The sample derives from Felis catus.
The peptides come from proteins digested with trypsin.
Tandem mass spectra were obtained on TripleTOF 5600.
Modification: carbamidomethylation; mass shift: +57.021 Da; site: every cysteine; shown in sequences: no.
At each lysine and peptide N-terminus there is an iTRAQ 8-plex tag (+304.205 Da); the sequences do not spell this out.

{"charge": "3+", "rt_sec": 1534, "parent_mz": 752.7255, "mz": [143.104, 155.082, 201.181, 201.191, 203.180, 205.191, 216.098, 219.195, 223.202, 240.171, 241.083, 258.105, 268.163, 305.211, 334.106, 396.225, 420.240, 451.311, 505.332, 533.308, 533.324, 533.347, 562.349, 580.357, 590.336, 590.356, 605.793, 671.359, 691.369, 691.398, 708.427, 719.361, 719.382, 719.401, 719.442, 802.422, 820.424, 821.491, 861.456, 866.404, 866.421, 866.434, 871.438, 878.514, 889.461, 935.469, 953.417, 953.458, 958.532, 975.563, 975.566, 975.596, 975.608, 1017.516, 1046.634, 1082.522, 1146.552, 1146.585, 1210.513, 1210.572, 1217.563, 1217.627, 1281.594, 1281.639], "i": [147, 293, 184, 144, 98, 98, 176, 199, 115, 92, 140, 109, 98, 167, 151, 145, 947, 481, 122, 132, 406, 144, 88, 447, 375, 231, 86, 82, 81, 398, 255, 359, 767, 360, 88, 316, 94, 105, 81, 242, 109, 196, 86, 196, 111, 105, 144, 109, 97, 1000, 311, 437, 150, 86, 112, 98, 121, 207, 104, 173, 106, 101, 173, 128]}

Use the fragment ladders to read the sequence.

The precursor ion (m/z 752.7255, charge 3+) has a neutral mass of 2255.155 Da.

y series, read from the C-terminus, beginning at water plus a proton (19.018):
y1 451.311: +432.293 = K(+304.21)
y2 580.357: +129.046 = E
y3 708.427: +128.070 = Q
y4 821.491: +113.064 = L/I
y5 878.514: +57.023 = G
y6 975.566: +97.052 = P
Last y -> MH+ (whole peptide): 1280.60 = a gap that this step does not resolve

b ladder, read from the N-terminal end, beginning with a proton (1.007):
b1 420.240: +419.233 = D with the terminal +304.21
b2 533.324: +113.084 = L/I
b3 590.336: +57.012 = G
b4 719.382: +129.046 = E
b5 866.421: +147.039 = M(+15.99)
b6 953.458: +87.037 = S
b8 1210.572: +257.114 = a gap (could be A + W, or E + Q, in either order)
b9 1281.594: +71.022 = A

These singly charged ions give only part of the sequence: DLGEM[Oxidation]S(257.114 Da)APGLQEK. Leu and Ile weigh the same, so both are written L.

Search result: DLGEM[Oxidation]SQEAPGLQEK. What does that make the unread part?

- QE: calculated 257.101, observed 257.114
Total: 2255.156 Da calculated, 2255.155 Da from the precursor.

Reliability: 99%
Identified fragments: 155.082 -> PG internal, 216.098 -> SQ internal, 268.163 -> PGL internal, 305.211 -> tag ion, 334.106 -> GEM[Oxidation] internal, 396.225 -> PGLQ internal, 420.240 -> b1, 451.311 -> y1, 505.332 -> a2, 533.324 -> b2, 562.349 -> a3, 580.357 -> y2, 590.336 -> b3, 691.398 -> y3-NH3, 708.427 -> y3, 719.382 -> b4, 802.422 -> b5-CH4SO, 821.491 -> y4, 866.421 -> b5, 878.514 -> y5, 953.458 -> b6, 975.566 -> y6, 1017.516 -> b7-CH4SO, 1046.634 -> y7, 1146.552 -> b8-CH4SO, 1210.572 -> b8, 1281.594 -> b9